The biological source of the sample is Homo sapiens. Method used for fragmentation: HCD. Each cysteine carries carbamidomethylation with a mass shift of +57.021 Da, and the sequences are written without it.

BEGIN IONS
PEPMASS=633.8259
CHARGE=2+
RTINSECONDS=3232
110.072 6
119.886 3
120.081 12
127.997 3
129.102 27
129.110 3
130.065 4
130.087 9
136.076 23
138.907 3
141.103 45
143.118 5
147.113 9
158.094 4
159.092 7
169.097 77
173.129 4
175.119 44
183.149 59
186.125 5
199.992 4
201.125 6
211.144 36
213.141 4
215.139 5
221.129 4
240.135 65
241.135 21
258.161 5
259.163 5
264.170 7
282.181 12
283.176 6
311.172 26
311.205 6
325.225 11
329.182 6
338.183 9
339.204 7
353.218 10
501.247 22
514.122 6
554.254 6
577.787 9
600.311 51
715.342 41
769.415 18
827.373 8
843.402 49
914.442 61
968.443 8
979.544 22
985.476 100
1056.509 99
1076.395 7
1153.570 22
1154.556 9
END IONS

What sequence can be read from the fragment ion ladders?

Precursor at m/z 633.8259 and 2+, hence neutral mass 1265.637 Da.

y ions, from the C-terminus, starting at water plus a proton (19.018):
y1 175.119: +156.101 = R
y2 338.183: +163.064 = Y
y3 501.247: +163.064 = Y
y4 600.311: +99.064 = V
y5 715.342: +115.031 = D
y6 843.402: +128.060 = Q
y7 914.442: +71.040 = A
y8 985.476: +71.034 = A
y9 1056.509: +71.033 = A
y10 1153.570: +97.061 = P
From the end of the y ladder to the whole peptide (MH+): 113.07 = L/I

The b-ion series, read from the N-terminus, with a start of 1.007 (one proton):
b2 211.144: +210.137 = a gap consistent with L/I + P
b3 282.181: +71.037 = A
b4 353.218: +71.037 = A

The matched peptide reads LPAAAQDVYYR and has a calculated mass of 1265.640 Da. The ladders do not distinguish L from I.

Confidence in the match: high, 99%
Identified fragments: immonium Y at 136.076 | PA-CO internal at 141.103 | y1-NH3 at 158.094 | PA internal at 169.097 | y1 at 175.119 | a2 at 183.149 | b2 at 211.144 | PAA internal at 240.135 | PAA internal isotope at 241.135 | b3-H2O at 264.170 | b3 at 282.181 | PAAA internal at 311.172 | a4 at 325.225 | y2 at 338.183 | b4 at 353.218 | y3 at 501.247 | PAAAQD internal at 554.254 | y4 at 600.311 | y5 at 715.342 | y6 at 843.402 | y7 at 914.442 | y8-NH3 at 968.443 | y8 at 985.476 | y9 at 1056.509 | y10 at 1153.570